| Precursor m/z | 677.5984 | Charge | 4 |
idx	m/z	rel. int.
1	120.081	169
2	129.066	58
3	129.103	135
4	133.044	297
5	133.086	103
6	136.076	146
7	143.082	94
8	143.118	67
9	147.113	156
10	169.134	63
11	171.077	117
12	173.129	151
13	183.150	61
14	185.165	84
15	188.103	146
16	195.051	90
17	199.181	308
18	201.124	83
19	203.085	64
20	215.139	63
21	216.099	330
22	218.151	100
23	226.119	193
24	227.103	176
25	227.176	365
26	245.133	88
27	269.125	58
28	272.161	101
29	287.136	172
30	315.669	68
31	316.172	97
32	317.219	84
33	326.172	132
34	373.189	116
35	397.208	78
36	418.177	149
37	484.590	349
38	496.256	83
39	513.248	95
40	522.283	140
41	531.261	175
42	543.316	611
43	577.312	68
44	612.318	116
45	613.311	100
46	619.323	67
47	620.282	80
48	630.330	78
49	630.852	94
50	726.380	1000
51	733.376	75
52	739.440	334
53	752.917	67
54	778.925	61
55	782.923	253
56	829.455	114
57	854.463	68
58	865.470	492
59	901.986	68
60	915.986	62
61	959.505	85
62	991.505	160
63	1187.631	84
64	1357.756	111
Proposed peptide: NTAMLVC(+57.02)STPQFPHGVIDPVPEVAK, high, 99%
Modified residues: carbamidomethylation on C7 | Molecular formula: C120H191N31O36S2 | Calculated monoisotopic mass: 2706.3509 Da | Backbone bonds with an ion: 17 of 24 | Protein's organism: Homo sapiens | Neutral mass: 2706.364 Da | Order taken from the database: N1-T2, P10-Q11, H14-I17, P19-V20, P21-E22
Labelled peaks:
120.08,Imm-F
129.10,y1-18
133.04,Imm-C(cam)
147.11,y1
188.10,a2
201.12,y2-17
203.09,internal-AM
216.10,b2
218.15,y2
226.12,internal-PQ
227.10,internal-PE
245.13,internal-ML
269.13,b3-18
272.16,y5^2+
287.14,b3
316.17,internal-AML
317.22,y3
326.17,internal-IDP
373.19,internal-LVC(+57.02)
397.21,internal-PEVA
418.18,b4
513.25,b5-18
531.26,b5
543.32,y5
577.31,y16^3+
612.32,b6-18
619.32,internal-PHGVID
630.33,b6
630.85,y12^2+
726.38,y20^3+
739.44,y7
752.92,y14^2+
854.46,y8
865.47,y16^2+
915.99,y17^2+
959.51,y18^2+
1357.76,y13

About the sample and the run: In terms of species, the sample is from Homo sapiens. Sample details: material: colorectal tissue, microdissected cells (FFPE); clinical group: adenoma. The digestion used trypsin. Note that fragmentation was by HCD.